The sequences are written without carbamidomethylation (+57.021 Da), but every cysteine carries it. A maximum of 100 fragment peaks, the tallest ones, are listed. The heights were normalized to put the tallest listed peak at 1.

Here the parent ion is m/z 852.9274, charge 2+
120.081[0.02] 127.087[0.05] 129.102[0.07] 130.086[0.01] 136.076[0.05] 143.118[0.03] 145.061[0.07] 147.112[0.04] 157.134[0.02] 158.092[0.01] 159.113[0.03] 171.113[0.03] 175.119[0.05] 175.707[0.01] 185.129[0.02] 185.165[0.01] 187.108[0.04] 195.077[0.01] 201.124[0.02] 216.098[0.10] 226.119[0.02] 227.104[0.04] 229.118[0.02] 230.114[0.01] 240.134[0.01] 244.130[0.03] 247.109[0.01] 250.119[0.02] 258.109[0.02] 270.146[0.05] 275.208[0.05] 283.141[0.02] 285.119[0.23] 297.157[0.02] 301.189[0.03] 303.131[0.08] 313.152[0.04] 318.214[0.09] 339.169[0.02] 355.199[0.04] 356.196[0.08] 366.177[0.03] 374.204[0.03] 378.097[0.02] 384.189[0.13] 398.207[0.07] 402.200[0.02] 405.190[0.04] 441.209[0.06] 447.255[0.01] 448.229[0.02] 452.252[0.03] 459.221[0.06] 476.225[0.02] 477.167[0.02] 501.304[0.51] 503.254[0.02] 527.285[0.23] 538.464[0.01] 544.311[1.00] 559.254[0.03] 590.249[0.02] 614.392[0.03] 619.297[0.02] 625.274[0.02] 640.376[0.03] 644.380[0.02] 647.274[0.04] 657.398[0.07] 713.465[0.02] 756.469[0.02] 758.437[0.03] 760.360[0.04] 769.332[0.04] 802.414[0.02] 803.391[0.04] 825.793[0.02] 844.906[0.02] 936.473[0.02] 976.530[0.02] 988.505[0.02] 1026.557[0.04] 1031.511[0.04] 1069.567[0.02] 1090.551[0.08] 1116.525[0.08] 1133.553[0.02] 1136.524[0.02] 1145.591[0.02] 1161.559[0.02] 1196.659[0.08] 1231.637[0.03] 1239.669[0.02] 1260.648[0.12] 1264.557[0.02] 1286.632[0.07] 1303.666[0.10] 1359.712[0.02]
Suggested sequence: SGASVGIDDM(ox)VIPEK(carb)K, strong, 90%
PTMs: oxidation on M10 and carbamylation on K15
Molecular formula: C71H121N19O27S
Mass error: +0.1 ppm
Matched intensity: 57%
Bond coverage: 12 of 15
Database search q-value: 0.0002
Precursor neutral mass: 1703.840 Da
Matched peaks: 147.112 y1, 318.214 y2, 447.255 y3, 544.311 y4, 657.398 y5, 756.469 y6, 1133.553 y9, 1303.666 y11, 145.061 b2, 216.098 b3, 303.131 b4, 402.200 b5, 459.221 b6, 1161.559 b12, 129.102 y1-H2O, 130.086 y1-NH3, 301.189 y2-NH3, 527.285 y4-NH3, 640.376 y5-NH3, 1116.525 y9-NH3, 1239.669 y11-CH4SO, 1286.632 y11-NH3, 285.119 b4-H2O, 384.189 b5-H2O, 441.209 b6-H2O, 374.204 a5, 143.118 GI-CO internal, 159.113 SV-CO internal, 171.113 GI internal, 187.108 SV internal, 201.124 ID-CO internal, 226.119 SVG-H2O internal, 227.104 PE internal, 229.118 ID internal, 244.130 SVG internal, 378.097 DDM(ox) internal, 398.207 PEK(carb) internal, 477.167 DDM(ox)V internal

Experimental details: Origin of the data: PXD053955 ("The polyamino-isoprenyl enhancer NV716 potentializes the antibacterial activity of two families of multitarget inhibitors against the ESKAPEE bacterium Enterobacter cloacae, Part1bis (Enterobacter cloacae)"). The sample was obtained from Enterobacter cloacae. Sample conditions: strain: ATCC 23355; material: cell lysate; extract: streptavidin enrichment of click-labelled proteins. Enzyme used for proteolysis: trypsin. Data acquired on Q Exactive Plus. The software merged each recognised isotope cluster into one peak at charge 1.